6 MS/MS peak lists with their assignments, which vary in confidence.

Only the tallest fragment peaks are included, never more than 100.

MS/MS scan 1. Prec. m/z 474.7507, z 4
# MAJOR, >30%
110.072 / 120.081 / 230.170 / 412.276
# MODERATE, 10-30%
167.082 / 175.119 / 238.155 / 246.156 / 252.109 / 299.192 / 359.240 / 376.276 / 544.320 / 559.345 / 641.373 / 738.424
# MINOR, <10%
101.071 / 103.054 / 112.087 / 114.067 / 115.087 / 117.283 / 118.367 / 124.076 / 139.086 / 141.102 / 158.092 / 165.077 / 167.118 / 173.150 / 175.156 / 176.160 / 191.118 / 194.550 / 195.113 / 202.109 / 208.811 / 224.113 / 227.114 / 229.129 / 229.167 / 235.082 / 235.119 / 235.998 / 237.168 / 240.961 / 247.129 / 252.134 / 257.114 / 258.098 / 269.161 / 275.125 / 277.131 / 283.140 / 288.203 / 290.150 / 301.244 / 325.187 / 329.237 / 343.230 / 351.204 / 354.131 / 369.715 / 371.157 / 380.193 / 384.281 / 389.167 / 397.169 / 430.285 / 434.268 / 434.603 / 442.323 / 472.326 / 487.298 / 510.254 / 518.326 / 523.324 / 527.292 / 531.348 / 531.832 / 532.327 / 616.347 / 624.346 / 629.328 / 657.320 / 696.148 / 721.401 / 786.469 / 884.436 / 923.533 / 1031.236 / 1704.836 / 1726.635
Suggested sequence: [+229.1629]-S[+79.9663]LFINHHPPGQIAR
Probability: 99%
Chemical formula: C80[13C]4H132N24[15N]O23P
Theoretical neutral mass: 1894.9770 Da
Residues whose order the peaks leave open: I4-H7
Ions assigned: 101.071 [immonium Q] | 110.072 [immonium H] | 112.087 [immonium R-NH3] | 120.081 [immonium F] | 158.092 [y1-NH3] | 167.118 [PP-CO internal] | 175.119 [y1] | 195.113 [PP internal] | 224.113 [NH-CO internal] | 229.129 [y2-NH3] | 230.170 [cleaved tag] | 235.119 [HP internal] | 246.156 [y2] | 247.129 [HH-CO internal] | 252.109 [NH internal] | 252.134 [PPG internal] | 275.125 [HH internal] | 283.140 [PGQ internal] | 359.240 [y3] | 369.715 [y7++] | 380.193 [PPGQ internal] | 389.167 [NHH internal] | 397.169 [b1] | 412.276 [b2-H3PO4] | 487.298 [y4] | 510.254 [b2] | 527.292 [y5-NH3] | 544.320 [y5] | 559.345 [b3-H3PO4] | 624.346 [y6-NH3] | 629.328 [a3] | 641.373 [y6] | 657.320 [b3] | 721.401 [y7-NH3] | 738.424 [y7] | 786.469 [b5-H3PO4] | 923.533 [b6-H3PO4] | 1704.836 [b13-NH3]

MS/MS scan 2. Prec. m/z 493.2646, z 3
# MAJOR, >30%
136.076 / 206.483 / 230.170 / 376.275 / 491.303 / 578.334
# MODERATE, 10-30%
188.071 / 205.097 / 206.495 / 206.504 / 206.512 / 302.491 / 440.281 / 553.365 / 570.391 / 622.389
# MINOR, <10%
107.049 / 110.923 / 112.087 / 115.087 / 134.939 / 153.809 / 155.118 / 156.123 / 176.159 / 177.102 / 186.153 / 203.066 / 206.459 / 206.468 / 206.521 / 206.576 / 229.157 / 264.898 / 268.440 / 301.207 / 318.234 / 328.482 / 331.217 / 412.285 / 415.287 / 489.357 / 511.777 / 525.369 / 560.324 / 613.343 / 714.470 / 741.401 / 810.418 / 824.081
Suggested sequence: [+229.1629]-ARLS[+79.9663]YSDK[+229.1629]
Probability: 98%
Chemical formula: C56[13C]8H107N14[15N]2O21P
Theoretical neutral mass: 1476.7743 Da
Residues whose order the peaks leave open: none
Ions assigned: 112.087 [immonium R-NH3] | 136.076 [immonium Y] | 203.066 [SD internal] | 229.157 [b2++] | 230.170 [cleaved tag] | 301.207 [b1] | 376.275 [y1] | 440.281 [b2-NH3] | 491.303 [y2] | 553.365 [b3-NH3] | 560.324 [y3-H2O] | 570.391 [b3] | 578.334 [y3] | 741.401 [y4] | 810.418 [y5-H3PO4]

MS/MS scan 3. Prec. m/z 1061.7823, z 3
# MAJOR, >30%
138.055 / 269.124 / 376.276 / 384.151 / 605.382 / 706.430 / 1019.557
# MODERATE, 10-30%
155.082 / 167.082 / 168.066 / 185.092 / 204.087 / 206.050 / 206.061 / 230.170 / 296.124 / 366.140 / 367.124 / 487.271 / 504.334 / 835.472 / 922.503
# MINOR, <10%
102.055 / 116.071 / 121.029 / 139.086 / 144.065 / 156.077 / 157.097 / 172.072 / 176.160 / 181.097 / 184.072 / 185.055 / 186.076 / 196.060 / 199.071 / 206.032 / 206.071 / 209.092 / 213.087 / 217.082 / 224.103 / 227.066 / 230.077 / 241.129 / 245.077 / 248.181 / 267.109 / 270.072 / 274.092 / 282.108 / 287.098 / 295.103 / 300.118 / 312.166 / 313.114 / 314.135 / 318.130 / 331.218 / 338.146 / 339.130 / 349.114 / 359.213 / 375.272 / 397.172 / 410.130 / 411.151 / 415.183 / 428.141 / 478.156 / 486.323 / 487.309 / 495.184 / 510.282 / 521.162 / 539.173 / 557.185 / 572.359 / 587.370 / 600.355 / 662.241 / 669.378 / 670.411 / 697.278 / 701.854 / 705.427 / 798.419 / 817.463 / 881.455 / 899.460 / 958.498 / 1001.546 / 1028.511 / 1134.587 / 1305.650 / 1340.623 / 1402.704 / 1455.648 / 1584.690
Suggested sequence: none found

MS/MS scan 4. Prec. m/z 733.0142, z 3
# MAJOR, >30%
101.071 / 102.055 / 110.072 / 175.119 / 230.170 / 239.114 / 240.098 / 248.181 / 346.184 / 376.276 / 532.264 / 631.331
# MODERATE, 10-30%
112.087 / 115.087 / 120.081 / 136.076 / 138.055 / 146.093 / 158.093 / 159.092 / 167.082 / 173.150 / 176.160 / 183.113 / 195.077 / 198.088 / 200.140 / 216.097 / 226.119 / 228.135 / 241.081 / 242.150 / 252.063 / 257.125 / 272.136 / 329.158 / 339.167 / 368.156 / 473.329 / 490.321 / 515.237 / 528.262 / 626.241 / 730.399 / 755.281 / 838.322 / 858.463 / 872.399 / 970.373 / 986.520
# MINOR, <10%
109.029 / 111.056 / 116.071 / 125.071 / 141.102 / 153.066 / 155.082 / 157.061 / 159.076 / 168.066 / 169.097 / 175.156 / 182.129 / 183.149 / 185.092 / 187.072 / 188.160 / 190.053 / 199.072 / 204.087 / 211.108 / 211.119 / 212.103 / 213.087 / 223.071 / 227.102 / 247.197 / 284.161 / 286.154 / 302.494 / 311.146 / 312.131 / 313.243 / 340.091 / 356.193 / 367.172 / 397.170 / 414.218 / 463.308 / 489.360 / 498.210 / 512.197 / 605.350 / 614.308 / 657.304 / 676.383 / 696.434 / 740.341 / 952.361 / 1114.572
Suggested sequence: [+229.1629]-S[+79.9663]DNETNLQQQVVWGNR
Probability: 99%
Chemical formula: C86[13C]4H143N27[15N]O34P
Theoretical neutral mass: 2196.0164 Da
Residues whose order the peaks leave open: T5-N6, G14-N15
Ions assigned: 101.071 [immonium Q] | 102.055 [immonium E] | 112.087 [immonium R-NH3] | 158.093 [y1-NH3] | 159.092 [immonium W] | 175.119 [y1] | 230.170 [cleaved tag] | 272.136 [y2-NH3] | 329.158 [y3-NH3] | 346.184 [y3] | 356.193 [NLQ internal] | 397.170 [b1] | 414.218 [b2-H3PO4] | 512.197 [b2] | 515.237 [y4-NH3] | 528.262 [b3-H3PO4] | 532.264 [y4] | 614.308 [y5-NH3] | 626.241 [b3] | 631.331 [y5] | 657.304 [b4-H3PO4] | 730.399 [y6] | 755.281 [b4] | 838.322 [b5-H2O] | 858.463 [y7] | 872.399 [b6-H3PO4] | 952.361 [b6-H2O] | 970.373 [b6] | 986.520 [y8] | 1114.572 [y9]

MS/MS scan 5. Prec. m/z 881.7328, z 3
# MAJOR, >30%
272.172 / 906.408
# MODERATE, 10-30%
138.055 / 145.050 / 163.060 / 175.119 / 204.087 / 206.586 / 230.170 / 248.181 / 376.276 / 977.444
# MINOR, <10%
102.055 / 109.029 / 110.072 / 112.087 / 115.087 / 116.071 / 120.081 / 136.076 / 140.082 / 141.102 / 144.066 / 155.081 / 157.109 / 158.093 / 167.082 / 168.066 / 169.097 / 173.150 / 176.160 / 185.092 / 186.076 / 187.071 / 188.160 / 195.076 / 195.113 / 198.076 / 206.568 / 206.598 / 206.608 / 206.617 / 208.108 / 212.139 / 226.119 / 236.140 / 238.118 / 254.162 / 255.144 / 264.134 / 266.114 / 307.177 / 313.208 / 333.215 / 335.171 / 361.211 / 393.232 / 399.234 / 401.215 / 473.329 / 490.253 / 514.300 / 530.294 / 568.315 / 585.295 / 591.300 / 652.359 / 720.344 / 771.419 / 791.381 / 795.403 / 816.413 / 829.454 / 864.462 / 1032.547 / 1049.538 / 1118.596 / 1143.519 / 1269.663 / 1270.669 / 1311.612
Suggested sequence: [+229.1629]-METEADAPS[+79.9663]PAPS[+79.9663]LGERLEPR selected as M+1
Probability: 99%
Chemical formula: C102[13C]4H175N28[15N]O43P2S
Theoretical neutral mass: 2641.1699 Da
Residues whose order the peaks leave open: P8-R17
Ions assigned: 102.055 [immonium E] | 112.087 [immonium R-NH3] | 141.102 [AP-CO internal] | 157.109 [y1-H2O] | 158.093 [y1-NH3] | 169.097 [AP internal] | 175.119 [y1] | 187.071 [AD internal] | 230.170 [cleaved tag] | 254.162 [y2-H2O] | 255.144 [y2-NH3] | 272.172 [y2] | 333.215 [a1] | 361.211 [b1] | 399.234 [ERL internal] | 401.215 [y3] | 490.253 [b2] | 514.300 [y4] | 568.315 [y10-H3PO4++] | 591.300 [b3] | 652.359 [y12-H3PO4++] | 720.344 [b4] | 791.381 [b5] | 906.408 [b6] | 977.444 [b7] | 1143.519 [b9-H3PO4] | 1311.612 [b11-H3PO4]

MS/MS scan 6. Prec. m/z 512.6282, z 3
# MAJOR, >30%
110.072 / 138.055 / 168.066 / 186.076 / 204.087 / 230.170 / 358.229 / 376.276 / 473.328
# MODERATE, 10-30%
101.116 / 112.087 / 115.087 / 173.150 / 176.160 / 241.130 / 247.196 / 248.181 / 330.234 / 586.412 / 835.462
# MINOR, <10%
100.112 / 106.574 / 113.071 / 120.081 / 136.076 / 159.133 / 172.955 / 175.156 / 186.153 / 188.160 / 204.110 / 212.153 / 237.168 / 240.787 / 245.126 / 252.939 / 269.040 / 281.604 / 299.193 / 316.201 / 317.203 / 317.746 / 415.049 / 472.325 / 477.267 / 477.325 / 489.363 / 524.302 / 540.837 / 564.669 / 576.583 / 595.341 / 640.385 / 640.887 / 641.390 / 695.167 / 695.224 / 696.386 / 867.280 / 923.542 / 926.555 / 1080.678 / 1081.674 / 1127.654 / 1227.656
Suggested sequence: [+229.1629]-QPS[+79.9663]ATRLPK[+229.1629]
Probability: 80%
Could also be: [+229.1629]-QPSAT[+79.9663]RLPK[+229.1629] 20%
The peaks do not settle the modification site.
Ions assigned (first sequence): 112.087 [immonium R-NH3] | 230.170 [cleaved tag] | 237.168 [y2++] | 330.234 [a1] | 358.229 [b1] | 376.276 [y1] | 473.328 [y2] | 524.302 [b3-H3PO4] | 540.837 [y8-H3PO4++] | 586.412 [y3] | 595.341 [b4-H3PO4] | 696.386 [b5-H3PO4] | 1080.678 [y8-H3PO4] | 1081.674 [y8-H3PO4 isotope]

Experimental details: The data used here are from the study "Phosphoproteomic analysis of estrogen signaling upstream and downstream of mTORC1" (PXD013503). Sample species: Homo sapiens. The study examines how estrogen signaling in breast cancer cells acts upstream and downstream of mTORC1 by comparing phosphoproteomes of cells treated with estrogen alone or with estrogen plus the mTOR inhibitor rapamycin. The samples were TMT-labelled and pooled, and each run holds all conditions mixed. Data were collected on Q Exactive.